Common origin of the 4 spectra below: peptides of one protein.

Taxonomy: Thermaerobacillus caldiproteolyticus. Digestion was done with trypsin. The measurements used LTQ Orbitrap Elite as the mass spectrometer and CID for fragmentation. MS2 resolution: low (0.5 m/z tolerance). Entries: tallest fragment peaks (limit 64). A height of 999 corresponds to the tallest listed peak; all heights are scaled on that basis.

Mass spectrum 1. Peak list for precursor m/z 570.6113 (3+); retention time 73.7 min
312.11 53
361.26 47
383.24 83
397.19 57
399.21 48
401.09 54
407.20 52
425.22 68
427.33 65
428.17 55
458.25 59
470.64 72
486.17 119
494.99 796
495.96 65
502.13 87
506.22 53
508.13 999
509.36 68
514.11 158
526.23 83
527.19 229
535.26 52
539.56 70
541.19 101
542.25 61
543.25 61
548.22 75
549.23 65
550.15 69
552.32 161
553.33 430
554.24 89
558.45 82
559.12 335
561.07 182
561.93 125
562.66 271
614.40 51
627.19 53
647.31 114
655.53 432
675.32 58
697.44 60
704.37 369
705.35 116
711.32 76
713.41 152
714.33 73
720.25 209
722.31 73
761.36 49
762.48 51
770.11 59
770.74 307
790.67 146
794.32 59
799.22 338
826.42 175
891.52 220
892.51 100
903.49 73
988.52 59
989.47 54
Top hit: IGTEGTYPPFTFHDK
Confidence: 99%
Explained peaks:
383.24,b4-H2O+
399.21,y3+
458.25,b5+
494.99,y8++
514.11,y13+++
541.19,b6-H2O+
559.12,b6+
647.31,y5+
655.53,y11++
720.25,y12++
722.31,b7+
770.74,y13++
794.32,y6+
799.22,y14++
891.52,y7+
892.51,y7+ isotope
988.52,y8+

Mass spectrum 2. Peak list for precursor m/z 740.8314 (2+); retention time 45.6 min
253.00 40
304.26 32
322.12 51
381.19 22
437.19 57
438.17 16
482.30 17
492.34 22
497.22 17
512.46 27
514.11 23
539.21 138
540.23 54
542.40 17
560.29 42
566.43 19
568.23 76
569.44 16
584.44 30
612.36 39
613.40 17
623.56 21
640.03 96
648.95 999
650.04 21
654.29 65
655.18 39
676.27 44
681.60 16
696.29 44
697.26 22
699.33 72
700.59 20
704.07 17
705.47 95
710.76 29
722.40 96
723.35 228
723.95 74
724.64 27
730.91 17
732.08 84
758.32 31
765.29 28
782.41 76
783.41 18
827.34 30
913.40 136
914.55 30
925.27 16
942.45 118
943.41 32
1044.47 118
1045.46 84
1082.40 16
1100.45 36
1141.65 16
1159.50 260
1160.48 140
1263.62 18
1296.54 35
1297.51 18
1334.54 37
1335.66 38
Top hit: ALHDMMQDGTYAK
Confidence: 99%
Explained peaks:
304.26,b3-H2O+
322.12,b3+
381.19,y3+
437.19,b4+
438.17,b4+ isotope
482.30,y4+
539.21,y5+
568.23,b5+
640.03,y11-H2O++
648.95,y11++
654.29,y6+
699.33,b6+
705.47,y12++
732.08,precursor-H2O++
765.29,y7-NH3+
782.41,y7+
783.41,y7+ isotope
827.34,b7+
913.40,y8+
914.55,y8+ isotope
942.45,b8+
943.41,b8+ isotope
1044.47,y9+
1045.46,y9+ isotope
1082.40,b10-H2O+
1100.45,b10+
1159.50,y10+
1160.48,y10+ isotope
1296.54,y11+
1297.51,y11+ isotope
1334.54,b12+
1335.66,b12+ isotope

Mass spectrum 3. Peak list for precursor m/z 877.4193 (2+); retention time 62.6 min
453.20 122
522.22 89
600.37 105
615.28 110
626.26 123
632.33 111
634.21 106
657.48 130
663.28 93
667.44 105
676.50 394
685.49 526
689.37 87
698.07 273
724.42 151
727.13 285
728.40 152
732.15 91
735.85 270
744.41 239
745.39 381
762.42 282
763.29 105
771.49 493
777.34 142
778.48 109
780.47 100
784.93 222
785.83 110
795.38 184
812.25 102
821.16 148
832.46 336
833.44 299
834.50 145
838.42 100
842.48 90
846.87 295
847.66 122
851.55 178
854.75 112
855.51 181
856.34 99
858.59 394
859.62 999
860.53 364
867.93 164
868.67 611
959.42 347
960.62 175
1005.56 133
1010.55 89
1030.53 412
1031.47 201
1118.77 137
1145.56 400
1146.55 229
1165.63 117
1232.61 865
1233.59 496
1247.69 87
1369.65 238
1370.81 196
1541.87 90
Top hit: IVATHSDASQSGFMFR
Confidence: 99%
Explained peaks:
453.20,y3+
522.22,b5+
600.37,y4+
657.48,y5+
676.50,y12-H2O++
685.49,y12++
724.42,b7+
735.85,y13++
744.41,y6+
771.49,y14++
777.34,b8-H2O+
795.38,b8+
821.16,y15++
868.67,precursor-H2O++
959.42,y8+
1010.55,b10+
1030.53,y9+
1031.47,y9+ isotope
1145.56,y10+
1146.55,y10+ isotope
1232.61,y11+
1233.59,y11+ isotope
1369.65,y12+
1370.81,y12+ isotope
1541.87,y14+

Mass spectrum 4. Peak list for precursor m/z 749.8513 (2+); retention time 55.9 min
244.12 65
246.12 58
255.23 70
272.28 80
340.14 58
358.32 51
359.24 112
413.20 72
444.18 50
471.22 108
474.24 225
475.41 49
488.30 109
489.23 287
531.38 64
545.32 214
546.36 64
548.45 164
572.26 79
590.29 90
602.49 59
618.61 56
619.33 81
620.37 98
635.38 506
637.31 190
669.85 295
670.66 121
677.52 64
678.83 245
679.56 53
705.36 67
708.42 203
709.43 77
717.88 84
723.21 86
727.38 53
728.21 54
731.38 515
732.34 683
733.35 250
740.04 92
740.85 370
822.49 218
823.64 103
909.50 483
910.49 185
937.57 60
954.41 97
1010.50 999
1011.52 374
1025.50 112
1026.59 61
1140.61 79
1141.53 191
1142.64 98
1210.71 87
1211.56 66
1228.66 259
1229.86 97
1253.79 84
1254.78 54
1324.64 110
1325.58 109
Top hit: AAQSMTSNYADLAR
Confidence: 99%
Explained peaks:
246.12,y2+
340.14,b4-H2O+
358.32,b4+
359.24,y3+
471.22,b5-H2O+
474.24,y4+
475.41,y4+ isotope
489.23,b5+
545.32,y5+
546.36,y5+ isotope
572.26,b6-H2O+
590.29,b6+
669.85,y12-H2O++
677.52,b7+
678.83,y12++
705.36,y13-H2O++
708.42,y6+
709.43,y6+ isotope
740.85,precursor-H2O++
822.49,y7+
823.64,y7+ isotope
909.50,y8+
910.49,y8+ isotope
954.41,b9+
1010.50,y9+
1011.52,y9+ isotope
1025.50,b10+
1026.59,b10+ isotope
1140.61,b11+
1141.53,y10+
1142.64,y10+ isotope
1228.66,y11+
1229.86,y11+ isotope
1324.64,b13+
1325.58,b13+ isotope

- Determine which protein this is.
  Cystine transport system substrate-binding protein (HNR31_001543, A0A7V9Z645).

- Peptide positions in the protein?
  IGTEGTYPPFTFHDK (51-65), AAQSMTSNYADLAR (157-170), IVATHSDASQSGFMFR (218-233), ALHDMMQDGTYAK (246-258).

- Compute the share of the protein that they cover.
  The sequence coverage is 58 of 270 residues, equal to 21%.